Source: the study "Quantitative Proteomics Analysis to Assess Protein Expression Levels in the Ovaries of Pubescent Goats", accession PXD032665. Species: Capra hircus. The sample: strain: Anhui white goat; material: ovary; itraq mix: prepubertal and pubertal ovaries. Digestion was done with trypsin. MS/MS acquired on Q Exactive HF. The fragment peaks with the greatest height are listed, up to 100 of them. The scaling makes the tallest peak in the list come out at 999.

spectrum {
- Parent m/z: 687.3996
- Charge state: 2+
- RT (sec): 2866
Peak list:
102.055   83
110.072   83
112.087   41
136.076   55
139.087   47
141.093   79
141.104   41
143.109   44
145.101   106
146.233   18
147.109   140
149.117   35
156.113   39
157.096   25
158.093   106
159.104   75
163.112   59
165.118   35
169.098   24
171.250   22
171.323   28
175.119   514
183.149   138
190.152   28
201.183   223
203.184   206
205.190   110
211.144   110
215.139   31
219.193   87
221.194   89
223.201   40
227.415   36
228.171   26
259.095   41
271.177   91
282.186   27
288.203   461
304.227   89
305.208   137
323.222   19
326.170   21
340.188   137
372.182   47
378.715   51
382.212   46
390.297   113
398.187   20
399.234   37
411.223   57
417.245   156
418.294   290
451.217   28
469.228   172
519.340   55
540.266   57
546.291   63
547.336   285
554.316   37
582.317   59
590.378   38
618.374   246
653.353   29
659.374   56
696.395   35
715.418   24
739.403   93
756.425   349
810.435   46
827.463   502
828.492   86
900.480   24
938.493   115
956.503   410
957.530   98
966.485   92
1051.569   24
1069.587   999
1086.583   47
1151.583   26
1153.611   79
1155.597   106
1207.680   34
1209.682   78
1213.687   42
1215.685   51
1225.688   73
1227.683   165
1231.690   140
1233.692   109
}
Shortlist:
1) (+304.21)-LEAPLEELR [99%]
Modified residues: an iTRAQ 8-plex tag on the N-terminus
Formula: C54[13C]7H104N15[15N]O19
Calculated monoisotopic mass: 1372.7869 Da
Precursor mass error: -1.6 ppm
Backbone bonds with an ion: 8 of 8
Precursor neutral mass: 1372.785 Da
Fragment annotation: 102.055: imm E, 112.087: imm R-NH3, 158.093: y1-NH3+, 169.098: AP internal, 175.119: y1+, 183.149: PL-CO internal, 211.144: PL internal, 271.177: y2-NH3+, 288.203: y2+, 340.188: PLE internal, 378.715: y6++, 390.297: a1+, 399.234: y3-H2O+, 411.223: EAPL internal, 417.245: y3+, 418.294: b1+, 469.228: PLEE internal, 519.340: a2+, 546.291: y4+, 547.336: b2+, 582.317: PLEEL internal, 590.378: a3+, 618.374: b3+, 659.374: y5+, 715.418: b4+, 739.403: y6-NH3+, 756.425: y6+, 810.435: y7-NH3+, 827.463: y7+, 938.493: y8-H2O+, 956.503: y8+, 1086.583: b7+